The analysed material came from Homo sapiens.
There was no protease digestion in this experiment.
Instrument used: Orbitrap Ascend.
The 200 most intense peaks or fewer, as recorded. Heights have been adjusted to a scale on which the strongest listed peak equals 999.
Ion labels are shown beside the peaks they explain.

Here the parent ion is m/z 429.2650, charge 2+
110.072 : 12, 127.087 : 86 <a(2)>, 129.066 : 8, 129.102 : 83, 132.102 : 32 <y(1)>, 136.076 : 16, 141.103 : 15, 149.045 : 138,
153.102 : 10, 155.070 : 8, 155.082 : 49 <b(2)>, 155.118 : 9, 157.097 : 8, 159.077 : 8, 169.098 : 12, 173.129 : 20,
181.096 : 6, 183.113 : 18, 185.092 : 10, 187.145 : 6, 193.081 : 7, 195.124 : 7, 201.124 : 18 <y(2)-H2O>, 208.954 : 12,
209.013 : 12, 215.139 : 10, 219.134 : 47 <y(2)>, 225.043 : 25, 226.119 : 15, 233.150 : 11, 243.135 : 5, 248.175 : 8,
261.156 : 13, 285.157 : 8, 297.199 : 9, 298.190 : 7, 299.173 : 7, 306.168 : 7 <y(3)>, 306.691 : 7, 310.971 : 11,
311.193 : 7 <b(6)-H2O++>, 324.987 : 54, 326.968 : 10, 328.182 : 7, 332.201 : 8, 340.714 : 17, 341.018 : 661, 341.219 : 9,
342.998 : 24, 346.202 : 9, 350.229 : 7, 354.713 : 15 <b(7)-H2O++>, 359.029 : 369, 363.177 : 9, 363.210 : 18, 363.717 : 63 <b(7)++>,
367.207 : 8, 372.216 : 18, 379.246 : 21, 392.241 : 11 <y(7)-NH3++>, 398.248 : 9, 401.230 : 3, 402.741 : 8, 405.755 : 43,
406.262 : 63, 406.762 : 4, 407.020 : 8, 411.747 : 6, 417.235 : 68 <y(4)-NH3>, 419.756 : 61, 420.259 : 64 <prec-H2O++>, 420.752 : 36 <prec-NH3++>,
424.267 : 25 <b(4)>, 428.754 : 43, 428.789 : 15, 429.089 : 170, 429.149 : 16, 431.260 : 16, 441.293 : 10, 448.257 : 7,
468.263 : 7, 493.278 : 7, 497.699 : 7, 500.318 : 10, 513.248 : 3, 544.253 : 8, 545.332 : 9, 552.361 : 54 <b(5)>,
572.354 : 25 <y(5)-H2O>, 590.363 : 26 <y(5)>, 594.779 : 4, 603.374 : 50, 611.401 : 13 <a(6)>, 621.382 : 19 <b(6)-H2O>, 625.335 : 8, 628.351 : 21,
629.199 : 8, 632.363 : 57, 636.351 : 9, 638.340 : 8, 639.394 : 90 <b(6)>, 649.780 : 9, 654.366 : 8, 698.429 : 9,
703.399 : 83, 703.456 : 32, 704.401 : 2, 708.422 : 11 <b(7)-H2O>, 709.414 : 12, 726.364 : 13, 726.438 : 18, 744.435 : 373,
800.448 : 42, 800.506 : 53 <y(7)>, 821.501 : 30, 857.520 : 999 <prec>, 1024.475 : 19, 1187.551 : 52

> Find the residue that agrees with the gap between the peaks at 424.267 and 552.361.
The residue matching the gap of 128.094 is lysine (K), residue mass 128.095.

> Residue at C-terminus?
Leucine or isoleucine (L/I).

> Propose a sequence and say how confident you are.
- GPLRKSSL: 0.99
Likely co-fragmented peptide: GPASKPSTL (2+), giving b(3) 226.12, y(2) 233.15, y(5) 545.33, b(7) 625.34, y(6) 632.36, y(7) 703.40, y(8) 800.45